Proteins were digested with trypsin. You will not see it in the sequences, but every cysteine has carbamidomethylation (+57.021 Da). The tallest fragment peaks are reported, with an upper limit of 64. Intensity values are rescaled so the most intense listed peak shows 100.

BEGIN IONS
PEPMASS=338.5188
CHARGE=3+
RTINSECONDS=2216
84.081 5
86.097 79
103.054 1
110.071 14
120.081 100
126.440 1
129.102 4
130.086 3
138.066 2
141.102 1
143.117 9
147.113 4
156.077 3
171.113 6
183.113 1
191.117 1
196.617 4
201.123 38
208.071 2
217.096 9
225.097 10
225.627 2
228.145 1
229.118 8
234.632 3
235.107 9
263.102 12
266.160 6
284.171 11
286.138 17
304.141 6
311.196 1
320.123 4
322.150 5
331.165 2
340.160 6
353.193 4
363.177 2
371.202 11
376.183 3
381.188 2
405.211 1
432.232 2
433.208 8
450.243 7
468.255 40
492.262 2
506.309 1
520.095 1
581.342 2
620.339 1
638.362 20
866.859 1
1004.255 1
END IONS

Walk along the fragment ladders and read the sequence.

From precursor m/z 338.5188 and charge 3+, the neutral mass comes to 1012.535 Da.

Series: y; read from: C-terminus; start: water plus a proton (19.018):
y1 147.113: +128.095 = K
y2 284.171: +137.058 = H
y3 371.202: +87.031 = S
y4 468.255: +97.053 = P
y5 581.342: +113.087 = L/I
y6 638.362: +57.020 = G
From the last y ion to the whole peptide (MH+): 375.18 = unidentified residues

b fragments, read from the N-terminus, starting with one proton (1.007):
b2 263.102: +262.095 = a gap that could be D + F, or M + M
b3 376.183: +113.081 = L/I
b4 433.208: +57.025 = G

Result: (262.095 Da)LGLPSHK, incomplete where a mass is shown. Mass does not tell L from I, so L stands for either.

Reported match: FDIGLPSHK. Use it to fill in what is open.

Gap 262.095 -> FD (262.095)
Whole peptide: calculated 1012.534 Da, measured 1012.535.

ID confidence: very strong
Peak assignments:
84.081	Imm-K-NH3
86.097	Imm-L/I
110.071	Imm-H
120.081	Imm-F
129.102	y1-H2O
130.086	y1-NH3
143.117	int IG-CO
147.113	y1
171.113	int IG
201.123	int DI-CO
225.097	int SH
225.627	y4-H2O(2+)
229.118	int DI
234.632	y4(2+)
235.107	a2
263.102	b2
266.160	y2-H2O
284.171	y2
286.138	int DIG
304.141	int PSH-H2O
322.150	int PSH
353.193	y3-H2O
371.202	y3
376.183	b3
405.211	a4
433.208	b4
450.243	y4-H2O
468.255	y4
581.342	y5
638.362	y6